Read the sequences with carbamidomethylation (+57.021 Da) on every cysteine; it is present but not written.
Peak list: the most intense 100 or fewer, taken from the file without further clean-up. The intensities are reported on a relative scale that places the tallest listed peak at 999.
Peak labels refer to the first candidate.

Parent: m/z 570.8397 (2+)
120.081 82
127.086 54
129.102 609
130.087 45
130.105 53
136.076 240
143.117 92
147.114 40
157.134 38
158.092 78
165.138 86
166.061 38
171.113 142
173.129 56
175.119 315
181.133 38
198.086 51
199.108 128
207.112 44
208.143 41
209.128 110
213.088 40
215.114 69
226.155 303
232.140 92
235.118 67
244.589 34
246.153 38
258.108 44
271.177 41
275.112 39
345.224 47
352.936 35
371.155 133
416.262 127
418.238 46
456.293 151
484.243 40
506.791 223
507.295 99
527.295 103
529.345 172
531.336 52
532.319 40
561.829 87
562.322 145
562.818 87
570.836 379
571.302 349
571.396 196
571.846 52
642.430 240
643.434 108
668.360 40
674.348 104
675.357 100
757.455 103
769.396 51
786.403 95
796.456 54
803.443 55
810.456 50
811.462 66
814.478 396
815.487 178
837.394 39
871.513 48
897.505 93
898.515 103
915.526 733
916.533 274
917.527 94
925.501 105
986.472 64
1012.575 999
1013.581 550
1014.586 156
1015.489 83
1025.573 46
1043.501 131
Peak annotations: 175.119 -> y1 | 232.140 -> y2 | 345.224 -> y3 | 416.262 -> y4 | 529.345 -> y5 | 642.430 -> y6 | 757.455 -> y7 | 814.478 -> y8 | 915.526 -> y9 | 1012.575 -> y10 | 506.791 -> y10^2+ | 226.155 -> b2 | 796.456 -> b8 | 158.092 -> y1-17 | 215.114 -> y2-17 | 208.143 -> b2-18 | 209.128 -> b2-17 | 561.829 -> parent-18^2+ | 562.322 -> parent-17^2+ | 570.836 -> parent^2+ | 143.117 -> internal-IG-28 | 171.113 -> internal-IG | 199.108 -> internal-PT | 371.155 -> internal-PTGD | 484.243 -> internal-PTGDI | 507.295 -> y10^2+ isotope | 643.434 -> y6 isotope | 815.487 -> y8 isotope | 916.533 -> y9 isotope | 1013.581 -> y10 isotope | 1014.586 -> y10 2nd isotope
Suggested sequence: KPTGDILAIGR
Probability correct: 99%
Chemical formula: C50H89N15O15; Calculated monoisotopic mass: 1139.6663 Da; Mass error: -1.2 ppm; Taxon: Cupriavidus metallidurans; Precursor neutral mass: 1139.665 Da; Residues whose order the peaks leave open: none

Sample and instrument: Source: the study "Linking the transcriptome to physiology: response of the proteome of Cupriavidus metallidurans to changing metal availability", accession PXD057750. Taxonomy: Cupriavidus metallidurans CH34. Sample details: medium: Tris-buffered mineral salt medium with sodium gluconate. The enzyme used for digestion was trypsin. Spectra were recorded on Orbitrap Exploris 480 using HCD fragmentation.